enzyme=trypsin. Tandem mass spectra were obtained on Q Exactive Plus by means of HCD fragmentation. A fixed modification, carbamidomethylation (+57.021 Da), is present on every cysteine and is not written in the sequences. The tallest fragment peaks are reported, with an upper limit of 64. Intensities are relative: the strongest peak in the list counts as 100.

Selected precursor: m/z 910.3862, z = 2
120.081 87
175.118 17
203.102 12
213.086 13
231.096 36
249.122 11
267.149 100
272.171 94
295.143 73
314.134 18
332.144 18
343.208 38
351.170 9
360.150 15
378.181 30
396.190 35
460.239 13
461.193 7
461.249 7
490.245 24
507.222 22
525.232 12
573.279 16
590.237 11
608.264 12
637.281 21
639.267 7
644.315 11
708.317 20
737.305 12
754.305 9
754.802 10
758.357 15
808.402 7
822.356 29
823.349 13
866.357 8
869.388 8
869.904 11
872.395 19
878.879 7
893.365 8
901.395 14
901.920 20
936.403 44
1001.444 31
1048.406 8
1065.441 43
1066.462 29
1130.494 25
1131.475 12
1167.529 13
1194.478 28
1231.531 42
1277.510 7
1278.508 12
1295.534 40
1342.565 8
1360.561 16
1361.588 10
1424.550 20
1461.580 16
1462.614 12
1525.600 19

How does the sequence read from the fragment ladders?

The neutral mass calculated from the precursor m/z 910.3862 and charge 2+ is 1818.758 Da.

We read the y series from the C-terminus, starting from water plus a proton (19.018):
y1 175.118: +156.100 = R
y2 272.171: +97.053 = P
y3 343.208: +71.037 = A
y4 490.245: +147.037 = M(+15.99)
y5 637.281: +147.036 = M(+15.99)
y6 708.317: +71.036 = A
y7 822.356: +114.039 = N
y8 936.403: +114.047 = N
y9 1065.441: +129.038 = E
y10 1194.478: +129.037 = E
y11 1295.534: +101.056 = T
What is left from the last y ion to MH+: 524.23 = a stretch of undetermined residues

b ladder as read from the N-terminus, with a proton (1.007) as the base:
b2 295.143: +294.136 = a mass that would fit F + F
b3 396.190: +101.047 = T
b4 525.232: +129.042 = E

So far the sequence reads [294.136]TETEENNAM(+15.99)M(+15.99)APR, with masses in place of the unread parts.

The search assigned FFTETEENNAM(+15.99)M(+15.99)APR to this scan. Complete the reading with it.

Gap 294.136 -> FF (294.137)
The peptide's calculated mass is 1818.755 Da.

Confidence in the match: high
What each peak is:
imm(F): 120.081
y1: 175.118
internal-TE-CO: 203.102
internal-TE-H2O: 213.086
internal-TE: 231.096
internal-FT: 249.122
a2: 267.149
y2: 272.171
b2: 295.143
internal-TET-H2O: 314.134
internal-TET: 332.144
y3: 343.208
b3-H2O: 378.181
b3: 396.190
y4: 490.245
b4-H2O: 507.222
b4: 525.232
y5-CH4SO: 573.279
b5-H2O: 608.264
y5: 637.281
y11-H2O++: 639.267
y6-CH4SO: 644.315
y6: 708.317
b6-H2O: 737.305
y13-H2O++: 754.305
y13-NH3++: 754.802
y7-CH4SO: 758.357
y7: 822.356
b7-H2O: 866.357
y8: 936.403
y9-CH4SO: 1001.444
y9-NH3: 1048.406
y9: 1065.441
y10-CH4SO: 1130.494
y10: 1194.478
y11-CH4SO: 1231.531
y11-H2O: 1277.510
y11-NH3: 1278.508
y11: 1295.534